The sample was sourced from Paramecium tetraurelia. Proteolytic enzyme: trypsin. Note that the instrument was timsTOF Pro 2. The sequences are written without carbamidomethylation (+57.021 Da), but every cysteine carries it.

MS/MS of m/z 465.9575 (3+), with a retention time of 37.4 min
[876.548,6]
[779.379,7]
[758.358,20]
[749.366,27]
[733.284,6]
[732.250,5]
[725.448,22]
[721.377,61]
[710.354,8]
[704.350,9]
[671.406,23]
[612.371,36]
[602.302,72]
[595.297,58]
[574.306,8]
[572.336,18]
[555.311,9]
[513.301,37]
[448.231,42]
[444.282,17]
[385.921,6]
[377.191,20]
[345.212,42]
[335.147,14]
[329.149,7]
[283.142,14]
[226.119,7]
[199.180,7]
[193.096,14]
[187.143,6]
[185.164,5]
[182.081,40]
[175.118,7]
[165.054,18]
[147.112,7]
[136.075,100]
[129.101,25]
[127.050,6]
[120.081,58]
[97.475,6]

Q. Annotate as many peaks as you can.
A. 147.112 y1 +K, 345.212 y3 +PT, 444.282 y4 +V, 572.336 y5 +Q, 671.406 y6 +V, 513.301 b5, 612.371 b6 +V, 725.448 b7 +L, 129.101 y1-H2O, 555.311 y5-NH3

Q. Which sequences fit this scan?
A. KPTSVVLVQVPTK 0.99

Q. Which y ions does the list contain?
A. y1, y3, y4, y5 and y6.

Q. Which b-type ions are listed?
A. b5, b6 and b7.